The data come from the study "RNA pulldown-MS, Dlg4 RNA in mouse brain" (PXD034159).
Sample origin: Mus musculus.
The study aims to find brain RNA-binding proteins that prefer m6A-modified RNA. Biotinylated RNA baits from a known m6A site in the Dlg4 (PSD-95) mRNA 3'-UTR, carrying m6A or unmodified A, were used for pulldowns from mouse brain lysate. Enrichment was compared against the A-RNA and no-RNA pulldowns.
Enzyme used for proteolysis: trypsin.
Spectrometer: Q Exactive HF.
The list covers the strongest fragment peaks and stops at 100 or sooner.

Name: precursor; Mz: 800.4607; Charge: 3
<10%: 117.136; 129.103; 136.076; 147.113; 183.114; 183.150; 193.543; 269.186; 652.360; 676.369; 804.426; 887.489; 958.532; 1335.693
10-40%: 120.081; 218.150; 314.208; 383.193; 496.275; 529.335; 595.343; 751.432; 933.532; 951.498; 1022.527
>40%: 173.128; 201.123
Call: SLIPLGDLVGVISIAFQM(+15.99)PTIAK, probability 90%
Mods: oxidation on M18
Elemental formula: C111H187N25O31S
Backbone bonds with an ion: 9 of 22
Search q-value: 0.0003
From protein: Ryanodine receptor 2 (Ryr2, E9Q401)
Protein positions: 2424-2446
Neutral mass: 2398.360 Da
Order taken from the database: S1-L2, P4-I14, P19-I21
Annotated peaks: {"b2": 201.123, "a2": 173.128, "immonium F": 120.081, "y5": 529.335, "y8": 951.498, "int(PLGD)": 383.193, "int(PLGDLV)": 595.343, "b3": 314.208, "int(PLGDL)": 496.275, "y9": 1022.527, "y2": 218.150, "b2-H2O": 183.114, "y6": 676.369, "y1": 147.113, "y7": 804.426, "y9-CH4SO": 958.532, "y1-H2O": 129.103}